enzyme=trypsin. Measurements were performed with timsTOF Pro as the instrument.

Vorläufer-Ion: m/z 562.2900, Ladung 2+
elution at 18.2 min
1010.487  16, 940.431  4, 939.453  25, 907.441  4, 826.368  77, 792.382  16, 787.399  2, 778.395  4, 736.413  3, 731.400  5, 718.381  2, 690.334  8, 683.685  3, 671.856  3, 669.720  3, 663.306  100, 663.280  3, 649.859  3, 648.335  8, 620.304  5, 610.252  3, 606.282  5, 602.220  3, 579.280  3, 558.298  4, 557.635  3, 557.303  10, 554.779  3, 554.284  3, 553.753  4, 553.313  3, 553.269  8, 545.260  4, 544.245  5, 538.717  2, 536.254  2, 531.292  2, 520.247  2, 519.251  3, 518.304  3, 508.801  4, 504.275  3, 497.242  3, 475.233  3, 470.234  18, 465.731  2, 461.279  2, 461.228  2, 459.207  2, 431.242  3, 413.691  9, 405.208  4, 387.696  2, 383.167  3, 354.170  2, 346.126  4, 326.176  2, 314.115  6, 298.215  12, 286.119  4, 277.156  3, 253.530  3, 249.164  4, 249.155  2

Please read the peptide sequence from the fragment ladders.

A precursor at m/z 562.2900 with charge 2+ means a neutral mass of 1122.565 Da.

y ions, from the C-terminus, starting at water plus a proton (19.018):
y? 405.208: +386.190 = an unresolved gap
y? 519.251: +114.043 = N
y? 606.282: +87.031 = S
y? 663.306: +57.024 = G
y? 826.368: +163.062 = Y
y? 939.453: +113.085 = L/I
y? 1010.487: +71.034 = A
Taking the last y ion from MH+ leaves 113.09 = L/I

b ions in order from the N-terminus, measured from a proton (1.007):
b? 298.215: +297.208 = an unresolved gap
b? 461.279: +163.064 = Y
b? 518.304: +57.025 = G

These steps get as far as LALYGSN{386.190}, leaving the gaps open. L stands for leucine or isoleucine, which have the same mass.

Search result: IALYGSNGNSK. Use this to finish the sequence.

GNSK accounts for the 386.190 gap (calc. 386.191).
The peptide's calculated mass is 1122.567 Da.

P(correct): 0.99
Assignments: 405.208 -> y4 | 519.251 -> y5 | 606.282 -> y6 | 663.306 -> y7 | 826.368 -> y8 | 413.691 -> y8²⁺ | 939.453 -> y9 | 470.234 -> y9²⁺ | 1010.487 -> y10 | 298.215 -> b3 | 461.279 -> b4 | 518.304 -> b5 | 461.228 -> y9-H2O²⁺ | 497.242 -> y10-NH3²⁺ | 277.156 -> internal LY